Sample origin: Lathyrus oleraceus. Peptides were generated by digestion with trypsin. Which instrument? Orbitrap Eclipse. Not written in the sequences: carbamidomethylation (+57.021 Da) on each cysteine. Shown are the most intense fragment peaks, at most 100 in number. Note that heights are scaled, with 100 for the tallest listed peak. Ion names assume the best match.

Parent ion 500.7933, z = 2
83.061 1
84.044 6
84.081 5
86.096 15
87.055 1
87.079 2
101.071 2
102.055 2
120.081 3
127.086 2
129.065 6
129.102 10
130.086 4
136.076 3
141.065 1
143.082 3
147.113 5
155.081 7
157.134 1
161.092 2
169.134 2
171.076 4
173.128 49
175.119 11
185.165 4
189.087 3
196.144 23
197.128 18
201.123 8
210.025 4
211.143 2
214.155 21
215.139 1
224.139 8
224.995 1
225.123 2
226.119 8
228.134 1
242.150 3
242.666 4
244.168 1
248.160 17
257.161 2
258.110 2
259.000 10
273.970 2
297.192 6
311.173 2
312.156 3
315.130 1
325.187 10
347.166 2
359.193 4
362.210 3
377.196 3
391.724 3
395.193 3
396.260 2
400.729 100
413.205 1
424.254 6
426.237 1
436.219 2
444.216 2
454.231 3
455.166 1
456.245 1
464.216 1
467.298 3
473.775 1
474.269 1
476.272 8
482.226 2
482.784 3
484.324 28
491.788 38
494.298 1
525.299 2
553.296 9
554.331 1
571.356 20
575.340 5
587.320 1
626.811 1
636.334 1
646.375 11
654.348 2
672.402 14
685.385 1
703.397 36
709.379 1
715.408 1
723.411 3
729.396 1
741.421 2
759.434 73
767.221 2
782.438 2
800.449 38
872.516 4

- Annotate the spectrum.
  175.119,y(1)
484.324,y(4)
242.666,y(4)^2+
571.356,y(5)
672.402,y(6)
759.434,y(7)
872.516,y(8)
242.150,b(2)
257.161,y(2)-17
467.298,y(4)-17
554.331,y(5)-17
741.421,y(7)-18
224.139,b(2)-18
225.123,b(2)-17
311.173,b(3)-18
312.156,b(3)-17
413.205,b(4)-17
101.071,a(1)
214.155,a(2)
491.788,prec-18^2+
84.044,Imm-Q-17
86.096,Imm-L/I

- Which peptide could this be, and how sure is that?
  #1 QISTSPLVR: secure

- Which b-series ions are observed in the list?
  b2.

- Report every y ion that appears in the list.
  y1, y4, y5, y6, y7 and y8.

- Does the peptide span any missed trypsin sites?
  Missed cleavages: none.